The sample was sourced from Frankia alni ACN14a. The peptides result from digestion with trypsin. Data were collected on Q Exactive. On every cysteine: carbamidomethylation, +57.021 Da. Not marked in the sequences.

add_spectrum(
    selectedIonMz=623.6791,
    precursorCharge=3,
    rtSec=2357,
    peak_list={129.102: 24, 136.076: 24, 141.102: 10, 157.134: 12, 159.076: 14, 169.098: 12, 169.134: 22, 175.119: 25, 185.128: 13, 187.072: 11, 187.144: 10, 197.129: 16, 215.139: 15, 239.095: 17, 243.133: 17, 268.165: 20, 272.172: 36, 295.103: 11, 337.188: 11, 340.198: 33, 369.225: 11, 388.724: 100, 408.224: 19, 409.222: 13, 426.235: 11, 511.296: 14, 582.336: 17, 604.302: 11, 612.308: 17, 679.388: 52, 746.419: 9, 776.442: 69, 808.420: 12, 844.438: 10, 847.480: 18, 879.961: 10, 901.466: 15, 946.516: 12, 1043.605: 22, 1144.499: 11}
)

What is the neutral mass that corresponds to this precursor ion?
M = (m/z − 1.00728) × 3 = 1868.015 Da.

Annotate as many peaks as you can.
388.724 → y8^2
776.442 → y8
679.388 → y7
272.172 → y2
340.198 → y7^2
175.119 → y1
1043.605 → y11
169.134 → internal PV-CO
268.165 → internal APV
408.224 → internal PPAAA
847.480 → y9
582.336 → y6
243.133 → b2
197.129 → internal PV
215.139 → a2
511.296 → y5
159.076 → internal SA
808.420 → b9-H2O
169.098 → internal AP
369.225 → y3
337.188 → internal APPA
426.235 → internal PVAAS
141.102 → internal AP-CO

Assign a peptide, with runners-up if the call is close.
IESAPVAASPVAPPAAAPPR 0.99

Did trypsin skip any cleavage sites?
No, none.

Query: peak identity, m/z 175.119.
That's y1 at m/z 175.119, in other words the last residue (R), charge 1+.